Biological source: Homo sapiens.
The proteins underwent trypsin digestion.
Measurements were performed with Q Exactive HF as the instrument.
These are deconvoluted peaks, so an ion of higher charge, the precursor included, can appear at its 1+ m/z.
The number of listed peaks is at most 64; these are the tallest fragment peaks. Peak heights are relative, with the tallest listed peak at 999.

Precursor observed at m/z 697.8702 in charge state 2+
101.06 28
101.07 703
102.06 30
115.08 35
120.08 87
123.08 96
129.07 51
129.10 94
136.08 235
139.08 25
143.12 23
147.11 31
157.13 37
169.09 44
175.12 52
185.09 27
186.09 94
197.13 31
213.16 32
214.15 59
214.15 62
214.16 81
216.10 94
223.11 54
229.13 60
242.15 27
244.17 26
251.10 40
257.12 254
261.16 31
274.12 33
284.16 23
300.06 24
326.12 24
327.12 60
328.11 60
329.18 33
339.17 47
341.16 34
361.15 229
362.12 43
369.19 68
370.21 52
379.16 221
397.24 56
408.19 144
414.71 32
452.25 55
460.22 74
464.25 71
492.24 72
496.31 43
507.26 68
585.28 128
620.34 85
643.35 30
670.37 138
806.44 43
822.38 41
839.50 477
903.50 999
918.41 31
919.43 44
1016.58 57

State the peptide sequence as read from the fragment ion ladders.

Neutral precursor mass: 1393.726 Da, from m/z 697.8702 at charge 2+.

y ladder from the C-terminus, baseline water + proton = 19.018:
y1 147.11: +128.09 = K
y2 261.16: +114.05 = N
y3 408.19: +147.03 = M(+15.99)
y4 507.26: +99.07 = V
y5 620.34: +113.08 = L/I
y7 806.44: +186.10 = a gap (could be S + V, in either order)
y8 903.50: +97.06 = P
y9 1016.58: +113.08 = L/I
MH+ - last y ion: 378.15 = a stretch of undetermined residues

Reading from the N-terminal end, the b series starts at a proton (1.007):
b2 251.10: +250.09 = a gap (could be S + Y, in either order)
b3 379.16: +128.06 = Q
b4 492.24: +113.08 = L/I

These steps get as far as [250.09]QLP[186.10]LVM[Oxidation]NK, leaving the gaps open. Each L may be isoleucine.

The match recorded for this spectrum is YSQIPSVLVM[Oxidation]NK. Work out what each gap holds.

The gap of 250.09 is YS, calculated 250.095.
The gap of 186.10 is SV, calculated 186.100.
Calculated mass 1393.728 Da; observed 1393.726 Da.

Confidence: 99%
Peak labels: 101.07 [imm Q], 129.10 [y1-H2O], 136.08 [imm Y], 147.11 [y1], 223.11 [a2], 251.10 [b2], 261.16 [y2], 284.16 [internal-PSV], 329.18 [internal-SQI], 361.15 [b3-H2O], 379.16 [b3], 397.24 [internal-IPSV], 408.19 [y3], 452.25 [y8²⁺], 464.25 [a4], 492.24 [b4], 496.31 [internal-PSVLV], 507.26 [y4], 620.34 [y5], 643.35 [internal-PSVLVM[Oxidation]], 806.44 [y7], 839.50 [y8-CH4SO], 903.50 [y8], 1016.58 [y9]